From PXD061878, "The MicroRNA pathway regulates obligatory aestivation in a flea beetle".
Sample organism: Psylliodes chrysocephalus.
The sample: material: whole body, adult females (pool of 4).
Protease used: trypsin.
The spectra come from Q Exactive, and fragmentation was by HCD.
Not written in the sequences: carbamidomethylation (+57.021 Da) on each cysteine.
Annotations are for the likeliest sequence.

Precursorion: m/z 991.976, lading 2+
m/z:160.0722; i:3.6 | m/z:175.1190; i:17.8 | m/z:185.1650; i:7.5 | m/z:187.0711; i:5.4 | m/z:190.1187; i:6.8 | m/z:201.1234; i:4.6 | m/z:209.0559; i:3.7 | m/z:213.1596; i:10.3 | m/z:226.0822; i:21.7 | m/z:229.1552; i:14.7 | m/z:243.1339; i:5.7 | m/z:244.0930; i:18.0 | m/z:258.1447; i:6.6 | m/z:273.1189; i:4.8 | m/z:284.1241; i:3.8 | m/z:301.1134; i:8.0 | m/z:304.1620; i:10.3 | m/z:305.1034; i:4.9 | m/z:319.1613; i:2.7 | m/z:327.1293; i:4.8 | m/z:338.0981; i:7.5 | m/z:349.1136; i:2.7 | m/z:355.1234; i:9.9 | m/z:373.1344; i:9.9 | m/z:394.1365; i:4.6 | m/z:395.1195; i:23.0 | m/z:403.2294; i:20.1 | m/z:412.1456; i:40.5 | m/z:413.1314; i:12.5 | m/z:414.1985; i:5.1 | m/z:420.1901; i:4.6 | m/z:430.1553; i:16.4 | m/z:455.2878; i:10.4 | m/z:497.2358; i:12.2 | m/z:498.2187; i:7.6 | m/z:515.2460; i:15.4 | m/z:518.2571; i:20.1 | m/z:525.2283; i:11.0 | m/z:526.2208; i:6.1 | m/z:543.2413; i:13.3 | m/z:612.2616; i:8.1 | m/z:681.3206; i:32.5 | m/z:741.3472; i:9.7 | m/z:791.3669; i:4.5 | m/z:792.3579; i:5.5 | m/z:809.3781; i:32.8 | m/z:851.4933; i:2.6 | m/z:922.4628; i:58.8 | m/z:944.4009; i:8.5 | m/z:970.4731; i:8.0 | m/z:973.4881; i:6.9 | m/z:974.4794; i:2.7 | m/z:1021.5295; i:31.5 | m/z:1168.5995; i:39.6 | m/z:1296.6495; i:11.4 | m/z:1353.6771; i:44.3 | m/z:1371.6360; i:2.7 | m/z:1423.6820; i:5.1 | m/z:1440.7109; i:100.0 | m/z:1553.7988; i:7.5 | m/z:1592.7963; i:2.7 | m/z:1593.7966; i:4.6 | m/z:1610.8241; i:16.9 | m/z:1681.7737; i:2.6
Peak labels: y1 = 175.1190 | y2 = 304.1620 | y3 = 403.2294 | y4 = 518.2571 | y5 = 681.3206 | y6 = 809.3781 | y7 = 922.4628 | y8 = 1021.5295 | y9 = 1168.5995 | y10 = 1296.6495 | y11 = 1353.6771 | y12 = 1440.7109 | y13 = 1553.7988 | y14 = 1610.8241 | b2 = 244.0930 | b3 = 373.1344 | b4 = 430.1553 | b5 = 543.2413 | y6-H2O = 791.3669 | y6-NH3 = 792.3579 | y12-NH3 = 1423.6820 | y14-H2O = 1592.7963 | y14-NH3 = 1593.7966 | b2-H2O = 226.0822 | b3-H2O = 355.1234 | b4-H2O = 412.1456 | b4-NH3 = 413.1314 | b5-H2O = 525.2283 | b6-H2O = 612.2616 | a5 = 515.2460 | internal-VL-CO = 185.1650 | internal-EG = 187.0711 | internal-IS = 201.1234 | internal-VL = 213.1596 | internal-GIS = 258.1447 | internal-SGQ = 273.1189 | internal-NEG = 301.1134 | internal-NEGI = 414.1985 | internal-SGQF = 420.1901
Likeliest peptide: ENEGISGQFVLQYDVER
Reliability: firm, 99%
PTMs: none
Molecular formula: C86H131N23O31
Monoisotopic mass: 1981.9381 Da
Backbone bonds with an ion: 15 of 16
Taxon: Psylliodes chrysocephalus
Neutral mass: 1981.937 Da
Residues whose order the peaks leave open: E1-N2